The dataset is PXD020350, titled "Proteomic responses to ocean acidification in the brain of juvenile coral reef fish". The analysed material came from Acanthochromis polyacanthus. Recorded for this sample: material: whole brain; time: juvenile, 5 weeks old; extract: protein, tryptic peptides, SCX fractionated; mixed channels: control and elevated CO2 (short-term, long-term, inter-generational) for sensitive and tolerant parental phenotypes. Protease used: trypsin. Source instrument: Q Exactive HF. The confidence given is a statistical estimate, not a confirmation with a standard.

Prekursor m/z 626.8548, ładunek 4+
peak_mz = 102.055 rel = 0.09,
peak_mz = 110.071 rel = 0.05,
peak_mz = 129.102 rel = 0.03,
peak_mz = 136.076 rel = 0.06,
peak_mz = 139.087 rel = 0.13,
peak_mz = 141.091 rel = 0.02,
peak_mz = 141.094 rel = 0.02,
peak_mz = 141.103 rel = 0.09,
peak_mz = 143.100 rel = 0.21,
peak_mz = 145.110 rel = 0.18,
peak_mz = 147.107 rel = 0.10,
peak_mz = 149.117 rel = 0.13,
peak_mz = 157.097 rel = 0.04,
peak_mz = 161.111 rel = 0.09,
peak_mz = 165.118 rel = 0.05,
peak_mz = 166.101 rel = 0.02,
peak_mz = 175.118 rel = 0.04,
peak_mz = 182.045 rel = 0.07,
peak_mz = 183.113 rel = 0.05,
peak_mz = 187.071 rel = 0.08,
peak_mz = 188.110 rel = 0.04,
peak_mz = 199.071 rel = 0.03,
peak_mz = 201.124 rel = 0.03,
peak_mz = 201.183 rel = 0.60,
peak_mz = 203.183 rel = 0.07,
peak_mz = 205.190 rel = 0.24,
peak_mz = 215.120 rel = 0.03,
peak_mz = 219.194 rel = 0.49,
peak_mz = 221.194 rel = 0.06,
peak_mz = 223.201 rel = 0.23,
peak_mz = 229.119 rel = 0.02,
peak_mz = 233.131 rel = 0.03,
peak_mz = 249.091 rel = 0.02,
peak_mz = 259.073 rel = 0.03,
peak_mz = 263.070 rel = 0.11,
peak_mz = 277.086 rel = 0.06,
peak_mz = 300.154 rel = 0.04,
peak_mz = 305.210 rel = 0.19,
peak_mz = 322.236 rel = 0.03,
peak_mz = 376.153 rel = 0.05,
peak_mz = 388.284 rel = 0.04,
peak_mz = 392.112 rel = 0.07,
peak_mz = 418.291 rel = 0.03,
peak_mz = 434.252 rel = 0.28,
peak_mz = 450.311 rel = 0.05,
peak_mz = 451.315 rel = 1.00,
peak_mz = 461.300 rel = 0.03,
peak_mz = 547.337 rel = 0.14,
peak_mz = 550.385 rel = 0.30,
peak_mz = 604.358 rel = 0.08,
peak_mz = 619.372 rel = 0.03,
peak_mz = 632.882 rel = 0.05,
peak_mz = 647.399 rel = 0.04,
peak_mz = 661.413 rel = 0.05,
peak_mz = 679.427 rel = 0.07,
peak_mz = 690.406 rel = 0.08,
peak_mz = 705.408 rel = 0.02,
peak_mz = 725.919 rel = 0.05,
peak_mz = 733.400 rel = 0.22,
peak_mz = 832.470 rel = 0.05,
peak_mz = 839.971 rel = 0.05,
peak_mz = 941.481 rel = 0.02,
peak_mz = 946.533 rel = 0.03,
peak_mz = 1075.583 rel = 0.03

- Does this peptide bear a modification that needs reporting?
  Yes: an iTRAQ 8-plex tag on the N-terminus, an iTRAQ 8-plex tag on K6, oxidation on M11 and an iTRAQ 8-plex tag on K14.

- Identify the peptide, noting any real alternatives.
  [iTRAQ8plex]-ELGEVK[iTRAQ8plex]DALDM[Oxidation]EVK[iTRAQ8plex], high, 99%

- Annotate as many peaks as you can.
  451.315 y(1); 550.385 y(2); 679.427 y(3); 941.481 y(5); 434.252 b(1); 547.337 b(2); 604.358 b(3); 733.400 b(4); 832.470 b(5); 632.882 b(6)^2; 690.406 b(7)^2; 725.919 b(8)^2; 839.971 b(10)^2; 661.413 y(3)-18; 705.408 a(4); 300.154 internal LGE; 376.153 internal LDM[Oxidation]; 392.112 internal DM[Oxidation]E; 619.372 internal K[iTRAQ8plex]DA; 647.399 internal VK[iTRAQ8plex]D; 102.055 imm. E; 305.210 cleaved tag

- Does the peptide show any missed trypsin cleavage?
  1; cleavage was missed after K6.